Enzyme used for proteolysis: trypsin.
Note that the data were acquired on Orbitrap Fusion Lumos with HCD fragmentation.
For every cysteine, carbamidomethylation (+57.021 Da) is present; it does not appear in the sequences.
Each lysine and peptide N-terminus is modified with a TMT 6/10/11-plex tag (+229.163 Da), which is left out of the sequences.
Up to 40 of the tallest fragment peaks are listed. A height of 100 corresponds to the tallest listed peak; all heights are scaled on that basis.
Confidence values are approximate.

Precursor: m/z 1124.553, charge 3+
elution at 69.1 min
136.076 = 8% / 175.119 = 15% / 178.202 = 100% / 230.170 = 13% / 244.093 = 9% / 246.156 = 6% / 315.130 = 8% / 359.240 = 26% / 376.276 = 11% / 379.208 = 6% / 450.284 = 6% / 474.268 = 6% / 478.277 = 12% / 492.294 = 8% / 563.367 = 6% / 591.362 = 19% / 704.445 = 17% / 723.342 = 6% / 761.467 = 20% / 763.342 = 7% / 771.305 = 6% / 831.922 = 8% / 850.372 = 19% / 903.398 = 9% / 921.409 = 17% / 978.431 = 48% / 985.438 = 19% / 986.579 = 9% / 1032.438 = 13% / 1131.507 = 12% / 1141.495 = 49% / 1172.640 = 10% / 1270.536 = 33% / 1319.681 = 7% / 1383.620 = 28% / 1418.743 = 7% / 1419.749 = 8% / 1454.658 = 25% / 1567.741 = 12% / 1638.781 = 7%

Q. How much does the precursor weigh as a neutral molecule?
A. 3370.637 Da, where the mass equals 3 times (m/z − 1.00728).

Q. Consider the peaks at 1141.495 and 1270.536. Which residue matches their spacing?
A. The match is glutamate (E): gap 129.041, residue mass 129.043.

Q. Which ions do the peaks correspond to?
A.
- y1, 175.119
- y2, 246.156
- y3, 359.240
- y4, 474.268
- y6, 763.342
- y7, 850.372
- y8, 921.409
- y9, 978.431
- y10, 1141.495
- y11, 1270.536
- y12, 1383.620
- y13, 1454.658
- y14, 1567.741
- y15, 1638.781
- b13, 1419.749
- b15^2, 831.922
- y8-H2O, 903.398
- int(NE), 244.093
- int(NEA), 315.130
- Imm-Y, 136.076
- cleaved tag, 230.170

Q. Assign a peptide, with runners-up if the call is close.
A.
* GAHILGPGAGEMVNEAALALEYGASCEDIAR	0.99

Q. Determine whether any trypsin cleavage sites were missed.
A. None were missed.

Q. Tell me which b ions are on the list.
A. b13 and b15.

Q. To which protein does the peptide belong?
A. Dihydrolipoyl dehydrogenase, mitochondrial (Dld, O08749), residues 452 to 482.

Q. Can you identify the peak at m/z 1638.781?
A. m/z 1638.781 is identified as y15, representing the last 15 residues (ALALEYGASCEDIAR), charge 1+.